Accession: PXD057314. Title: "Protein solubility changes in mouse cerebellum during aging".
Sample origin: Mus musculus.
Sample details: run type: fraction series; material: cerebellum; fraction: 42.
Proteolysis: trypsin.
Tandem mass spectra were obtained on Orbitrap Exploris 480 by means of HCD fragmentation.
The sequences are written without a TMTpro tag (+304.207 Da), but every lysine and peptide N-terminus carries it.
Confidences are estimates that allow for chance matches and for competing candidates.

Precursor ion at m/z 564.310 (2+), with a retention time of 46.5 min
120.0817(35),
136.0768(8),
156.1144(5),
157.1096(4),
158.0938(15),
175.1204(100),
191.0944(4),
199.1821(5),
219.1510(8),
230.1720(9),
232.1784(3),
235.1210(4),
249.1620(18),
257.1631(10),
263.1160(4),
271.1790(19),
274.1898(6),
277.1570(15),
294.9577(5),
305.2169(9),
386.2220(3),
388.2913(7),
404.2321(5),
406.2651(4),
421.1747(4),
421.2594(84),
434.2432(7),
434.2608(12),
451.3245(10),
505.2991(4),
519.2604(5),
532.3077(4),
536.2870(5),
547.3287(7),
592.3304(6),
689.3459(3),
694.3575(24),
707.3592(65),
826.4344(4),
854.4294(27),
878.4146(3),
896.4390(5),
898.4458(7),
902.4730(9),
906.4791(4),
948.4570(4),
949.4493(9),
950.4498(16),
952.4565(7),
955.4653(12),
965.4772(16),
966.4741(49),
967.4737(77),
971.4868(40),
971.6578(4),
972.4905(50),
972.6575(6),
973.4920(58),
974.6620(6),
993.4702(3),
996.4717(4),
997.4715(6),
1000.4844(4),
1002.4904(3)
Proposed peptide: EASDFVR
Certainty: 99%
Other contenders: none in contention
Mods: only the fixed ones
Calculated monoisotopic mass: 1126.5943 Da
Share of listed intensity explained: 44%
Cleavages seen: 6 of 6
Organism: Mus musculus
Order not shown by the fragments: none
Peak annotations: 120.0817 -> Imm-F; 157.1096 -> y1-H2O; 158.0938 -> y1-NH3; 175.1204 -> y1; 257.1631 -> y2-NH3; 274.1898 -> y2; 305.2169 -> tag ion; 404.2321 -> y3-NH3; 406.2651 -> a1; 421.1747 -> internal-ASDF; 421.2594 -> y3; 434.2608 -> b1; 505.2991 -> b2; 519.2604 -> y4-NH3; 536.2870 -> y4; 592.3304 -> b3; 689.3459 -> b4-H2O; 694.3575 -> y6; 707.3592 -> b4; 826.4344 -> a5; 854.4294 -> b5